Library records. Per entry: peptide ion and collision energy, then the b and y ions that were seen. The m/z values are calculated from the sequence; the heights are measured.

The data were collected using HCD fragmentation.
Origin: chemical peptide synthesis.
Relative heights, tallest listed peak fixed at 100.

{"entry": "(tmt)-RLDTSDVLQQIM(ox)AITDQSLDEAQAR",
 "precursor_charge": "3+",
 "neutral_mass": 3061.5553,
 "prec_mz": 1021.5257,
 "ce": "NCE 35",
 "peaks": [[175.119, 8.0, "y1"], [246.156, 5.0, "y2"], [307.695, 8.0, "b3^2+"], [374.215, 5.0, "y3"], [386.271, 3.0, "b1"], [445.252, 16.0, "y4"], [459.248, 49.0, "b6^2+"], [499.355, 1.0, "b2"], [508.782, 18.0, "b7^2+"], [565.324, 22.0, "b8^2+"], [574.294, 33.0, "y5"], [614.382, 14.0, "b3"], [629.354, 53.0, "b9^2+"], [689.321, 15.0, "y6"], [693.383, 100.0, "b10^2+"], [715.430, 1.0, "b4"], [749.925, 33.0, "b11^2+"], [802.405, 12.0, "y7"], [823.443, 44.0, "b12^2+"], [858.961, 21.0, "b13^2+"], [889.437, 26.0, "y8"], [915.503, 4.0, "b14^2+"], [917.489, 35.0, "b6"], [966.027, 1.0, "b15^2+"], [1016.557, 20.0, "b7"], [1017.496, 37.0, "y9"], [1023.541, 4.0, "b16^2+"], [1087.570, 1.0, "b17^2+"], [1129.641, 25.0, "b8"], [1132.523, 29.0, "y10"], [1233.571, 82.0, "y11"], [1257.700, 28.0, "b9"], [1346.655, 25.0, "y12"], [1385.759, 17.0, "b10"], [1417.692, 26.0, "y13"], [1498.843, 5.0, "b11"], [1564.727, 7.0, "y14"], [1677.811, 2.0, "y15"]]}

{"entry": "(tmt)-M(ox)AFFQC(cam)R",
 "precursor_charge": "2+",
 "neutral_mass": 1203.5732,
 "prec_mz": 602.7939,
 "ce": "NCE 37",
 "peaks": [[175.119, 94.0, "y1"], [335.150, 18.0, "y2"], [377.206, 17.0, "b1"], [448.243, 14.0, "b2"], [463.208, 13.0, "y3"], [610.277, 22.0, "y4"], [742.380, 18.0, "b4"], [757.345, 37.0, "y5"], [828.382, 100.0, "y6"], [870.438, 14.0, "b5"]]}

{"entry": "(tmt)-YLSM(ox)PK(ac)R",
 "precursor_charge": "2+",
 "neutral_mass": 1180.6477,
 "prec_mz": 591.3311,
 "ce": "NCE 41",
 "peaks": [[175.119, 100.0, "y1"], [345.224, 4.0, "y2"], [393.234, 84.0, "b1"], [442.277, 38.0, "y3"], [506.318, 54.0, "b2"], [593.350, 89.0, "b3"], [740.385, 7.0, "b4"], [789.429, 4.0, "y6"]]}